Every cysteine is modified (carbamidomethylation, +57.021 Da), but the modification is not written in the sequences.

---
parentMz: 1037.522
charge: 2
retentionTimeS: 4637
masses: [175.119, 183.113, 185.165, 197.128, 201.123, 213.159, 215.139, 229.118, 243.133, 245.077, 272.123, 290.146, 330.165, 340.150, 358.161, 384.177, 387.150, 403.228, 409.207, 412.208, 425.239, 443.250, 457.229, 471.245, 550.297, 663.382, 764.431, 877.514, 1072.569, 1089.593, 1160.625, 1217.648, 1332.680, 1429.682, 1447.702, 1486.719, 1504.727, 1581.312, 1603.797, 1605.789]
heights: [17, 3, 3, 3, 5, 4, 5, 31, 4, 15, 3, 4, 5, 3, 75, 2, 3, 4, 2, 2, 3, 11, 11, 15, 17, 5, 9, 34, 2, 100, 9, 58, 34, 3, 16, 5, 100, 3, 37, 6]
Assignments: 175.119 = y_1 +R; 290.146 = y_2 +D; 403.228 = y_3 +L; 550.297 = y_4 +F; 663.382 = y_5 +I; 764.431 = y_6 +T; 877.514 = y_7 +L; 1089.593 = y_9 +PD; 1160.625 = y_10 +A; 1217.648 = y_11 +G; 1332.680 = y_12 +D; 1447.702 = y_13 +D; 1504.727 = y_14 +G; 1603.797 = y_15 +V; 229.118 = b_2 +ID; 358.161 = b_3 +E; 471.245 = b_4 +I; 1072.569 = y_9-NH3; 1486.719 = y_14-H2O; 340.150 = b_3-H2O; 201.123 = a_2; 330.165 = a_3; 443.250 = a_4; 185.165 = int(IV-CO); 197.128 = int(LT-H2O); 213.159 = int(IV); 215.139 = int(LT); 243.133 = int(EI); 245.077 = int(DE); 272.123 = int(VGD); 387.150 = int(VGDD); 457.229 = int(DEIV)
Likeliest peptide: IDEIVGDDGAPDLTIFLDR (0.99)
Chemical formula: C91H144N22O33
Share of listed intensity explained: 96%
Organism: Schistosoma mansoni
Precursor neutral mass: 2073.029 Da

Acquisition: The sample derives from Schistosoma mansoni. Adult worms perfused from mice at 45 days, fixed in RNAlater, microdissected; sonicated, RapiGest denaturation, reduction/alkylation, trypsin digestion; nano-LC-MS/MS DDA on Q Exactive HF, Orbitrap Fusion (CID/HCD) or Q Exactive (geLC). Experimental condition: material: esophageal fragment; time: adult, 45 days after mouse infection. Protease used: trypsin.